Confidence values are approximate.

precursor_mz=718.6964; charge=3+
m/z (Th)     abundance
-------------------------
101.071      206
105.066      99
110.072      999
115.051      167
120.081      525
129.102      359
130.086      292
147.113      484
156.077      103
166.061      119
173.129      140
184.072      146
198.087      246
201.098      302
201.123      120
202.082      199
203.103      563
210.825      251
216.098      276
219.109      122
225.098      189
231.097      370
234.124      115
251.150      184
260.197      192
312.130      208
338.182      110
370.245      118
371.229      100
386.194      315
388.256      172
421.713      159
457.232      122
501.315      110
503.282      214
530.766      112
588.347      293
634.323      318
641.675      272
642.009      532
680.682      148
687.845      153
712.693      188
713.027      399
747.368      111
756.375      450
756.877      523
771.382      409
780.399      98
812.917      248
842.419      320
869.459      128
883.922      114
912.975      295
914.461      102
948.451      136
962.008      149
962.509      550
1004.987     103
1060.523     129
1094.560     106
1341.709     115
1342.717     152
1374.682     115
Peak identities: 110.072 is immonium H, 962.509 is b10-H2O, 120.081 is immonium F, 756.877 is y13++ iso1, 147.113 is y1, 756.375 is y13++, 771.382 is y6, 713.027 is prec-NH3+++, 129.102 is y1-H2O, 842.419 is y7, 634.323 is y5, 386.194 is y6++, 912.975 is y16++, 130.086 is y1-NH3, 216.098 is int SQ, 812.917 is y14++, 198.087 is int SQ-H2O, 503.282 is y4, 312.130 is b4-H2O, 101.071 is immonium Q, 202.082 is b3, 260.197 is y2, 225.098 is int HS, 712.693 is prec-H2O+++, 251.150 is int IH, 388.256 is y3, 115.051 is b2, 421.713 is y7++, 687.845 is y12++, 680.682 is y18+++, 184.072 is b3-H2O, 173.129 is int SL-CO, 1060.523 is y9, 869.459 is y15++, 457.232 is y8++, 201.123 is int SL, 370.245 is y3-H2O, 1374.682 is y12, 883.922 is b17++, 530.766 is y9++, 747.368 is y13-H2O++, 338.182 is int IHS, 1094.560 is b11, 371.229 is y3-NH3, 780.399 is b8
Proposed sequence: GGSQSLIHSLNFAAHMDQLK
Probability: 99%
Error: -0.6 ppm
Matched intensity: 74%
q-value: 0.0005
Source protein: Protein DltD (dltD, P39578)
Residues whose order the peaks leave open: S9-N11

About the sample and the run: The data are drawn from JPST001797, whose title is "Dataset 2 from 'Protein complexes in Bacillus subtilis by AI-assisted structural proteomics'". organism=Bacillus subtilis subsp. subtilis str. 168. Recorded for this sample: strain: 168; material: cell debris (insoluble fraction); treatment: in-cell crosslinking with DSSO; fraction: SCX 14. Proteins were proteolysed with trypsin. Acquisition was done on Q Exactive HF.